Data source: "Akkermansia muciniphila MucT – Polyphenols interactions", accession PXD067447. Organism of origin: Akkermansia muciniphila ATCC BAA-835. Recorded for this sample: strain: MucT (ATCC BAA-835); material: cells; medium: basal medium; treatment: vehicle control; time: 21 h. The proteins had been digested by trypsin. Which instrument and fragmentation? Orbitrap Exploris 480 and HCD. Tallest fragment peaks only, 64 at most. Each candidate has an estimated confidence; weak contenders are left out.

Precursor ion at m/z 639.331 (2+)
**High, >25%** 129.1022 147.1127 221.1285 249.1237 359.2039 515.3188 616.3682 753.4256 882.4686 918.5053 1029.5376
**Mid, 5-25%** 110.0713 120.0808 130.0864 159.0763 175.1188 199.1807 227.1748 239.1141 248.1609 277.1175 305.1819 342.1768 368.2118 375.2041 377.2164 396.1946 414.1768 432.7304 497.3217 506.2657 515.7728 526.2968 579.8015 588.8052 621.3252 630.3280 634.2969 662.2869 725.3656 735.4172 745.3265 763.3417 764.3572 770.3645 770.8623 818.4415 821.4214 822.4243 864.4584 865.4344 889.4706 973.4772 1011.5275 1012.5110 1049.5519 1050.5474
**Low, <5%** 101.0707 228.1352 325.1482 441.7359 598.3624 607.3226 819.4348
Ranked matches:
- TFFEHTPIGTK, 0.50
- TFFEHTPLGTK, 0.50
Leucine and isoleucine cannot be told apart here.
Precursor neutral mass: 1276.647 Da
Fragment ions (first sequence): 110.0713 is imm(H), 120.0808 is imm(F), 129.1022 is y1-H2O, 130.0864 is y1-NH3, 147.1127 is y1, 159.0763 is int GT, 221.1285 is a2, 239.1141 is int HT, 248.1609 is y2, 249.1237 is b2, 277.1175 is int FE, 305.1819 is y3, 368.2118 is y7-H2O++, 377.2164 is y7++, 396.1946 is b3, 414.1768 is int FEH, 432.7304 is y8-H2O++, 441.7359 is y8++, 506.2657 is y9-H2O++, 515.3188 is y5, 579.8015 is y10-H2O++, 588.8052 is y10++, 616.3682 is y6, 630.3280 is precursor-H2O++, 634.2969 is a5, 662.2869 is b5, 735.4172 is y7-H2O, 745.3265 is b6-H2O, 753.4256 is y7, 763.3417 is b6, 864.4584 is y8-H2O, 865.4344 is y8-NH3, 882.4686 is y8, 973.4772 is b8, 1011.5275 is y9-H2O, 1012.5110 is y9-NH3, 1029.5376 is y9